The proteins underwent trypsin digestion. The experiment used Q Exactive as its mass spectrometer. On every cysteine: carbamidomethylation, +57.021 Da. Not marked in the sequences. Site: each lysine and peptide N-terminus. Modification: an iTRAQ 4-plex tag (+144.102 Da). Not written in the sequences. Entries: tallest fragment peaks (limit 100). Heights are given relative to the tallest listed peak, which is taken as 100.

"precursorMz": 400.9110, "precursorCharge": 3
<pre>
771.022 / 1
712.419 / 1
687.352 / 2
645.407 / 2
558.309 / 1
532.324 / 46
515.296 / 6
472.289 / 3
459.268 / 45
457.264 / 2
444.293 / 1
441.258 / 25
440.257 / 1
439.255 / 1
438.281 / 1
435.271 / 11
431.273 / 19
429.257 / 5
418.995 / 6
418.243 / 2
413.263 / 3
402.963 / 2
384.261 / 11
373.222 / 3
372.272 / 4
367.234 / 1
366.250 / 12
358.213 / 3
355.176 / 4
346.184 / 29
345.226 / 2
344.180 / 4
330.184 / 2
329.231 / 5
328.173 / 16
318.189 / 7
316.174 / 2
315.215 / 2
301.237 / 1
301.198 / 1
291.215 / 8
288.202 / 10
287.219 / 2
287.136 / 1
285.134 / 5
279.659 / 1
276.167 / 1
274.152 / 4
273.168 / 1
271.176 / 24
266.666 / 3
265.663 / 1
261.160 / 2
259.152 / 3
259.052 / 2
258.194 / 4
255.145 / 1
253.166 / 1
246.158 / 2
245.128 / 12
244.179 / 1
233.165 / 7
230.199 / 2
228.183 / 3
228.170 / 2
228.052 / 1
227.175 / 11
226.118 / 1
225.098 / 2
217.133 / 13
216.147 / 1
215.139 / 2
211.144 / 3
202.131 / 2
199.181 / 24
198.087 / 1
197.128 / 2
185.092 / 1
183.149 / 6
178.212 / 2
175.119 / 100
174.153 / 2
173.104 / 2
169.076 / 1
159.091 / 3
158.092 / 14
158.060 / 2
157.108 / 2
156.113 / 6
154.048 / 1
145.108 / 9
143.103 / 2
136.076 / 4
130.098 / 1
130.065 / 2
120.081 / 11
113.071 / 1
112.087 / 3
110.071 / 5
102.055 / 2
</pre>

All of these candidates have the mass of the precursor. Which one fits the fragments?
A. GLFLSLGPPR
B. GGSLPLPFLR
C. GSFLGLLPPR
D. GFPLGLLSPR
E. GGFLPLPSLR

B
For the b and y ions, the match counts are 3 for A, 10 for B, 2 for C, 3 for D and 5 for E.

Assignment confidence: 0.99
Annotation: 112.087 immonium R-NH3, 120.081 immonium F, 145.108 tag ion, 157.108 y1-H2O, 158.092 y1-NH3, 175.119 y1, 183.149 LP-CO internal, 202.131 b1, 211.144 LP internal, 217.133 PF-CO internal, 233.165 FL-CO internal, 245.128 PF internal, 259.152 b2, 261.160 FL internal, 266.666 y4^2, 271.176 y2-NH3, 288.202 y2, 318.189 a3, 328.173 b3-H2O, 346.184 b3, 358.213 LPF internal, 418.243 y3-NH3, 431.273 a4, 435.271 y3, 441.258 b4-H2O, 459.268 b4, 515.296 y4-NH3, 532.324 y4, 645.407 y5